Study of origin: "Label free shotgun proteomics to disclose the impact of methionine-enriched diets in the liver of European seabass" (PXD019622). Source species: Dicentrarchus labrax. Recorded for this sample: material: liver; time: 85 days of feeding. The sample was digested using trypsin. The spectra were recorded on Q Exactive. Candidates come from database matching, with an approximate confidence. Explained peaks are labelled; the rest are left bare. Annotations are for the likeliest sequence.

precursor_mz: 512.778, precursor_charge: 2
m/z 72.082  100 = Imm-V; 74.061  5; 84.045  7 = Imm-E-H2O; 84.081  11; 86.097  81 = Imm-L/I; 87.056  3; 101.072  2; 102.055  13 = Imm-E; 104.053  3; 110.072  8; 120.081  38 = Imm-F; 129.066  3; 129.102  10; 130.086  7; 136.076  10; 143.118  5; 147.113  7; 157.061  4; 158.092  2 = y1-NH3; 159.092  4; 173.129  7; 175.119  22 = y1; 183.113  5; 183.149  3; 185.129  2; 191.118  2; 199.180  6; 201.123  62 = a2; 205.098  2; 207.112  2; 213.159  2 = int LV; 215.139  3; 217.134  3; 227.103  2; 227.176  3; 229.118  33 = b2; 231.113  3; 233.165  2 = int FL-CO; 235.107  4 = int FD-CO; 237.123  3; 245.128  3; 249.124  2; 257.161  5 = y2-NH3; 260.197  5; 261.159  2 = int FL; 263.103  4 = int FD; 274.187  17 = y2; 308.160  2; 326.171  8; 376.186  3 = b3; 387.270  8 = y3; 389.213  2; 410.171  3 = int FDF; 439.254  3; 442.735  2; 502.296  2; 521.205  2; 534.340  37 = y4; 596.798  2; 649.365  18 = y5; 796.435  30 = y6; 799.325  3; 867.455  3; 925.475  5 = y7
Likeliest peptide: VEFDFLVR
ID confidence: almost certain
Modifications: none
Intensity explained: 75%
Bond coverage: 7 of 7
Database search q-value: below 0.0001
Measured neutral mass: 1023.541 Da
Residues the ladder does not order: none